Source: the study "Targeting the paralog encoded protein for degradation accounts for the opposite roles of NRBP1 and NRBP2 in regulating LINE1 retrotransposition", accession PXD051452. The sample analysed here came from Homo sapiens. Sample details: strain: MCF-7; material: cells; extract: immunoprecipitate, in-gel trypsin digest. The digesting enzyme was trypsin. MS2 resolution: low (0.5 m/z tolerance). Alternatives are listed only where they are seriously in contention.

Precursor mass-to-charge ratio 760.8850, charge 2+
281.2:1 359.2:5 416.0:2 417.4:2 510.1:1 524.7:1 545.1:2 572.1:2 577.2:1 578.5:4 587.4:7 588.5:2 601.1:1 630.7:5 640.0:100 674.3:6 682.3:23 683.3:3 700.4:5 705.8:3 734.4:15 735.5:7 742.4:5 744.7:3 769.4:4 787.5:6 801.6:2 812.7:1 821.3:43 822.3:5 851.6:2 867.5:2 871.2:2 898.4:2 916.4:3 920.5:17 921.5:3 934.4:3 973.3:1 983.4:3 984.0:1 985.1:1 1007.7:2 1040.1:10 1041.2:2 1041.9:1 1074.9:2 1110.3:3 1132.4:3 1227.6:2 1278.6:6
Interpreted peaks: y5 = 587.4; y5 13C = 588.5; y11^2 = 640.0; b6-H2O = 682.3; b6-H2O 13C = 683.3; b6 = 700.4; y6 = 734.4; y6 13C = 735.5; b7-H2O = 769.4; b7 = 787.5; y7 = 821.3; y7 13C = 822.3; b8-H2O = 916.4; y8 = 920.5; y8 13C = 921.5; b8 = 934.4; b11-H2O = 1227.6; y11 = 1278.6
Proposed peptide: ELPAW[Trp->Kynurenin]VSFPDVEK
Match confidence: highly likely
Other possibilities: -
Mods: oxidation to kynurenine on W5 | Elemental formula: C71H105N15O22 | Mass error: -0.3 ppm | Bonds covered: 5 of 12 | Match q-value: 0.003 | Source protein: Extended synaptotagmin-1 (ESYT1, Q9BSJ8)